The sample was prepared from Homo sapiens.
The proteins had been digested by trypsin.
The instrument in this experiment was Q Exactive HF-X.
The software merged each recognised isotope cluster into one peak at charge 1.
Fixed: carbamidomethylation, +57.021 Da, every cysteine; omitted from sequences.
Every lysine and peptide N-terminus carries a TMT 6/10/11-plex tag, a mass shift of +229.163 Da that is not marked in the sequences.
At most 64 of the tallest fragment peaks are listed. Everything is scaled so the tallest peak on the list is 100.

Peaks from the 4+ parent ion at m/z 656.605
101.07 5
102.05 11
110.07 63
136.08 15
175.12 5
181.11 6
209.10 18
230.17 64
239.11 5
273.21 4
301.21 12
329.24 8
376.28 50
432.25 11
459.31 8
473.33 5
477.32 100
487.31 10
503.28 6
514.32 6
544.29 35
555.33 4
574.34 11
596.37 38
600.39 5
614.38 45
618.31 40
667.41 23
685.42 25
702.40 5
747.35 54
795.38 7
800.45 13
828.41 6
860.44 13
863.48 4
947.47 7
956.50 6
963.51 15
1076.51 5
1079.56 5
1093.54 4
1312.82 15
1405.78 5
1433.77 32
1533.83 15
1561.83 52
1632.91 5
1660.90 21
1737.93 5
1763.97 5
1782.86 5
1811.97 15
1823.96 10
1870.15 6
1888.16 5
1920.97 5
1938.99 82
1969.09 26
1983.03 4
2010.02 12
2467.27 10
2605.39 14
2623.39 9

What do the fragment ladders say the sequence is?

The 4+ precursor at m/z 656.605 corresponds to a neutral mass of 2622.391 Da.

The y ions, taken from the C-terminus, build up from water plus a proton (19.018):
y1 376.28: +357.26 = K(+229.16)
y2 477.32: +101.04 = T
y3 614.38: +137.06 = H
y4 685.42: +71.04 = A
y5 800.45: +115.03 = D
y6 963.51: +163.06 = Y
y(n) 1763.97: +800.46 = a gap of unknown composition
From: last y ion; to: whole peptide (MH+); difference: 859.43 = a gap of unknown composition

b series, N-terminal residue first, counted from a proton (1.007):
b1 301.21: +300.20 = A with the terminal +229.16
b2 432.25: +131.04 = M
b3 503.28: +71.03 = A
b4 618.31: +115.03 = D
b5 747.35: +129.04 = E
b6 860.44: +113.09 = L/I
b7 947.47: +87.03 = S
b8 1076.51: +129.04 = E
b9 1433.77: +357.26 = K(+229.16)
b10 1561.83: +128.06 = Q
b11 1660.90: +99.07 = V
b12 1823.96: +163.06 = Y
b13 1938.99: +115.03 = D
b14 2010.02: +71.03 = A
The whole peptide (MH+ - H2O) lies 595.37 above the last b ion, matching a gap of unknown composition

The assignment is AMADELSEKQVYDAHTK, and calculation gives its mass as 2622.393 Da. Note that the steps do not separate L from I.

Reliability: very strong, 99%
Assigned peaks: 376.28 (y1); 477.32 (y2); 614.38 (y3); 685.42 (y4); 800.45 (y5); 963.51 (y6); 1763.97 (y11); 301.21 (b1); 432.25 (b2); 503.28 (b3); 618.31 (b4); 747.35 (b5); 860.44 (b6); 947.47 (b7); 1076.51 (b8); 1433.77 (b9); 1561.83 (b10); 1660.90 (b11); 1823.96 (b12); 1938.99 (b13); 2010.02 (b14); 459.31 (y2-H2O); 596.37 (y3-H2O); 667.41 (y4-H2O); 1920.97 (b13-H2O); 273.21 (a1); 1405.78 (a9); 1533.83 (a10); 1632.91 (a11); 2623.39 (prec); 181.11 (AH-CO internal); 209.10 (AH internal); 239.11 (HT internal); 487.31 (EK internal); 574.34 (SEK internal); 702.40 (SEKQ internal); 101.07 (imm Q); 102.05 (imm E); 110.07 (imm H); 136.08 (imm Y); 230.17 (intact tag)